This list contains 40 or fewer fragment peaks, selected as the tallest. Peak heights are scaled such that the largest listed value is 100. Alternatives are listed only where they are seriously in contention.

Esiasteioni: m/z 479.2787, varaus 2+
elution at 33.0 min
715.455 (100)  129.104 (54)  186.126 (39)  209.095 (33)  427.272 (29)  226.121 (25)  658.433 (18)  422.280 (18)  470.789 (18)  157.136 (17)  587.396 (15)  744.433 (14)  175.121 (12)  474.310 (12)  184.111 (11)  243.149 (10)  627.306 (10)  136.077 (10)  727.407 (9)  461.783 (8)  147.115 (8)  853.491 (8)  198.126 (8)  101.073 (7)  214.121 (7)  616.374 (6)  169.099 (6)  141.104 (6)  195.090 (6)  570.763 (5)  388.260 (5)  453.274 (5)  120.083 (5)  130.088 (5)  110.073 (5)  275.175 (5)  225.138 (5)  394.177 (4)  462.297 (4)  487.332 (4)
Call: NVQEVLQK (confident, 99%)
Mods: none
Chemical formula: C41H72N12O14
Calculated monoisotopic mass: 956.5291 Da
Precursor mass error: +14.3 ppm
Bond coverage: 6 of 7
From protein: D-3-phosphoglycerate dehydrogenase (KII88_03670, A0AB35FYQ2)
Residues: 184-191
Observed mass: 956.543 Da
Order not shown by the fragments: N1-V2
What each peak is: [(129.10, "y1-H2O"), (186.13, "a2"), (744.43, "y6"), (727.41, "y6-NH3"), (147.12, "y1"), (101.07, "imm Q"), (214.12, "b2"), (616.37, "y5"), (388.26, "y3"), (130.09, "y1-NH3"), (275.18, "y2"), (487.33, "y4")]

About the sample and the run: The sample: material: bacterial cells; medium: meat simulation medium; time: exponential growth phase. Digestion of the proteins employed trypsin. Precursors were fragmented using HCD; instrument: Q Exactive HF-X.